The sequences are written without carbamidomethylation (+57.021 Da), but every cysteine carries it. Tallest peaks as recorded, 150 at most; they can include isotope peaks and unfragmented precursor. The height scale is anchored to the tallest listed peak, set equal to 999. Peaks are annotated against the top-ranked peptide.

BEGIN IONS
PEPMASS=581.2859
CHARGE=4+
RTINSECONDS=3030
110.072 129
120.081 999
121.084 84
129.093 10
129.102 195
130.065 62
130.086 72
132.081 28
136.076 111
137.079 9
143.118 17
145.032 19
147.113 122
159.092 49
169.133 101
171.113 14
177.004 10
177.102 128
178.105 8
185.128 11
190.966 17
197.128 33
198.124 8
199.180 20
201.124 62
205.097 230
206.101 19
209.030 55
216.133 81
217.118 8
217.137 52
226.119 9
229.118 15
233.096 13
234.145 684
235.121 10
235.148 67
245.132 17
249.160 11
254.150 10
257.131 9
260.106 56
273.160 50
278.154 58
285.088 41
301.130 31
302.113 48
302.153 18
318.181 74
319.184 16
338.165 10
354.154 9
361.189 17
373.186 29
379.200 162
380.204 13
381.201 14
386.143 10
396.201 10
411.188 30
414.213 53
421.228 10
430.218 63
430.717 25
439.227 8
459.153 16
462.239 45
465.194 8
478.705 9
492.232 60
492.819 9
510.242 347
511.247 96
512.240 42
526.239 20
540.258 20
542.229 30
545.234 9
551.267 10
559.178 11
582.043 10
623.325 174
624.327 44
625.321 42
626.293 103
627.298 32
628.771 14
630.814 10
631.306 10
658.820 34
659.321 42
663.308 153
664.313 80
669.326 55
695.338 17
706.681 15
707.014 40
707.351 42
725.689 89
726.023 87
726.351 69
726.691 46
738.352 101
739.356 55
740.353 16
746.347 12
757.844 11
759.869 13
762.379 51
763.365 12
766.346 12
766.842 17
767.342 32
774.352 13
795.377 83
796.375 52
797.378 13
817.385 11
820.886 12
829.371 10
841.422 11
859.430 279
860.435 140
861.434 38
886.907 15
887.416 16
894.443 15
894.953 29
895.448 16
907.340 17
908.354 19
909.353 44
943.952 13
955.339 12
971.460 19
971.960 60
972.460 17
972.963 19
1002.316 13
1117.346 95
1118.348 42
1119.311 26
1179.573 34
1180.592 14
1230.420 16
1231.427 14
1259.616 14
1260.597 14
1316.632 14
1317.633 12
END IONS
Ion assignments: 147.113: y(1) +K; 234.145: y(2) +S; 663.308: y(6); 762.379: y(7) +V; 859.430: y(8) +P; 430.218: y(8)(2+); 1260.597: y(11) +TYH; 706.681: y(18)(3+); 725.689: y(19)(3+) +G; 205.097: b(2) +FG; 318.181: b(3) +L; 894.443: b(16)(2+); 129.102: y(1)-18; 130.086: y(1)-17; 216.133: y(2)-18; 217.118: y(2)-17; 841.422: y(8)-18; 177.102: a(2); 143.118: int GL-28; 169.133: int PV-28; 171.113: int GL; 197.128: int PV; 201.124: int LD-28; 217.137: int LM-28; 229.118: int LD; 235.121: int HP; 245.132: int LM; 254.150: int PVG; 260.106: int MQ; 301.130: int YH; 302.113: int WD; 302.153: int GLM; 414.213: int VGAW; 626.293: int PVGAWD; 110.072: Imm-H; 120.081: Imm-F; 136.076: Imm-Y; 159.092: Imm-W; 121.084: Imm-F+i; 137.079: Imm-Y+i; 178.105: a(2)+i; 206.101: b(2)+i; 235.148: y(2)+i; 319.184: b(3)+i; 430.717: y(8)(2+)+i; 627.298: int PVGAWD+i; 664.313: y(6)+i; 726.023: y(19)(3+)+i; 726.351: y(19)(3+)+2i; 726.691: y(19)(3+)+3i; 860.435: y(8)+i; 861.434: y(8)+2i
Candidate: FGLMQLDKQ[Deamidated]TYHPVGAWDSK (50%); or FGLMQ[Deamidated]LDKQTYHPVGAWDSK (45%)
From protein: Lysozyme g-like protein 2 (LYG2, Q86SG7)
Taxon: Homo sapiens
Precursor neutral mass: 2321.114 Da

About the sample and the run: Species sampled: Homo sapiens. Proteolytic enzyme: trypsin. The fragmentation method was HCD.